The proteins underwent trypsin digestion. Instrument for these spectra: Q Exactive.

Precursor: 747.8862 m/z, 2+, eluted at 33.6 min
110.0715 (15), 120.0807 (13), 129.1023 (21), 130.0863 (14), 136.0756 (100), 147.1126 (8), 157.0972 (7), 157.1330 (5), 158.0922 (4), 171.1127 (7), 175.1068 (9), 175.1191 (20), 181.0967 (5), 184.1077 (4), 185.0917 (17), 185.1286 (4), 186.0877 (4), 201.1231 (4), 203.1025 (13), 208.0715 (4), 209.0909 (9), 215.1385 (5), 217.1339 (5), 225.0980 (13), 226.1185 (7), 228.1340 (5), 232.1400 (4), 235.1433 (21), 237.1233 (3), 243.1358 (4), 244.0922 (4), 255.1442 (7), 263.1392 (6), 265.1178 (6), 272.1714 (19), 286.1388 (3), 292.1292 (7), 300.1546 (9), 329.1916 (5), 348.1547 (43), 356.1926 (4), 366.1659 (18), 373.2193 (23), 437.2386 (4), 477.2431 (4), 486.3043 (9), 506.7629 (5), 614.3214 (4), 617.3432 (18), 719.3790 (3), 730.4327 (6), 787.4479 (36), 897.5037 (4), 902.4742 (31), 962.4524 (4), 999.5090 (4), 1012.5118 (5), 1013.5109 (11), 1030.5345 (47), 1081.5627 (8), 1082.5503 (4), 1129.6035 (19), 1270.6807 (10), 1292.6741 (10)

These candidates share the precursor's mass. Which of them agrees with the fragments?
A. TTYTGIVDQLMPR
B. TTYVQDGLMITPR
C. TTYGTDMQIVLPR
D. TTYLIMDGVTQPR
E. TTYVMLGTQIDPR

Pick B, TTYVQDGLMITPR.

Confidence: confident
Fragment assignments:
m/z 136.0756: imm. Y
m/z 158.0922: y(1)-17
m/z 171.1127: int(GL)
m/z 175.1068: a(2)
m/z 175.1191: y(1)
m/z 185.0917: b(2)-18
m/z 203.1025: b(2)
m/z 215.1385: int(IT)
m/z 228.1340: int(VQ)
m/z 235.1433: int(YV-28)
m/z 237.1233: int(TY-28)
m/z 244.0922: int(QD)
m/z 255.1442: y(2)-17
m/z 263.1392: int(YV)
m/z 265.1178: int(TY)
m/z 272.1714: y(2)
m/z 286.1388: int(DGL)
m/z 348.1547: b(3)-18
m/z 356.1926: y(3)-17
m/z 366.1659: b(3)
m/z 373.2193: y(3)
m/z 486.3043: y(4)
m/z 506.7629: y(9)-18^2+
m/z 617.3432: y(5)
m/z 730.4327: y(6)
m/z 787.4479: y(7)
m/z 902.4742: y(8)
m/z 1013.5109: y(9)-17
m/z 1030.5345: y(9)
m/z 1129.6035: y(10)
m/z 1292.6741: y(11)